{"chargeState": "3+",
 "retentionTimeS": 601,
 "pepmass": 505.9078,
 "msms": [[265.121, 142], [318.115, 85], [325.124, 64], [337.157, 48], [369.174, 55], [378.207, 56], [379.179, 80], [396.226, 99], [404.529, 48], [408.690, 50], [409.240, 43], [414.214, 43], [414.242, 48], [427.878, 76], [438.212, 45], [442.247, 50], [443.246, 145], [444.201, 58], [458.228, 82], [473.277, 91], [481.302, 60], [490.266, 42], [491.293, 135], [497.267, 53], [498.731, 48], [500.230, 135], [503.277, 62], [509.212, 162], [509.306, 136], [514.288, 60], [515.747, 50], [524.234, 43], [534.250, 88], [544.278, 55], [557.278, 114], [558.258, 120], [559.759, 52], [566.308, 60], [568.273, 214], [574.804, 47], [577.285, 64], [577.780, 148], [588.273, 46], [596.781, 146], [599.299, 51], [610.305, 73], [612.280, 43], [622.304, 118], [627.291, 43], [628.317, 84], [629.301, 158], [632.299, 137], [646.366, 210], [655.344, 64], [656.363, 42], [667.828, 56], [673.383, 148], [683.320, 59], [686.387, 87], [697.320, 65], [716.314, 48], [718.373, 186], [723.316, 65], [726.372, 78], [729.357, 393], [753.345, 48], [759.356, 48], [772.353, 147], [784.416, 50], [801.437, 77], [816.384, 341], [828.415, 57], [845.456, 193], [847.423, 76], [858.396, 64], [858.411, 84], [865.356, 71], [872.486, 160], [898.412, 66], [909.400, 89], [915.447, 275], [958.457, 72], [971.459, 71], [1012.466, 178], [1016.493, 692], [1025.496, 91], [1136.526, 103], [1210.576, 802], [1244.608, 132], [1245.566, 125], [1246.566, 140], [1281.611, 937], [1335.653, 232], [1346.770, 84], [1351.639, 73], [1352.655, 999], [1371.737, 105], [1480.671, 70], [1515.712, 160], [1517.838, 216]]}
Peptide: YAAGHTVH(cam)LSSC(cam)R, 75%
Neutral mass: 1514.702 Da
Annotation: {"1352.655": "y12", "1281.611": "y11", "1210.576": "y10", "1016.493": "y8", "816.384": "y6", "915.447": "y7", "568.273": "y9-H2O²⁺", "509.212": "y4", "1515.712": "precursor", "596.781": "y10-H2O²⁺", "632.299": "y11-H2O²⁺", "500.230": "b5", "622.304": "y5", "1136.526": "y9-NH3", "458.228": "y7²⁺", "427.878": "y11³⁺", "898.412": "y7-NH3", "577.285": "y9²⁺", "667.828": "y12-H2O²⁺", "408.690": "y6²⁺"}

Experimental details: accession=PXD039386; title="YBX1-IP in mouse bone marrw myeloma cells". Material from Mus musculus was analysed. Experimental condition: material: bone marrow myeloma cells; treatment: immunoprecipitation with anti-YBX1 antibody; extract: YBX1 immunoprecipitate, in-gel trypsin digest. Digestion was done with trypsin. Acquisition details: instrument Q Exactive HF, fragmentation CID.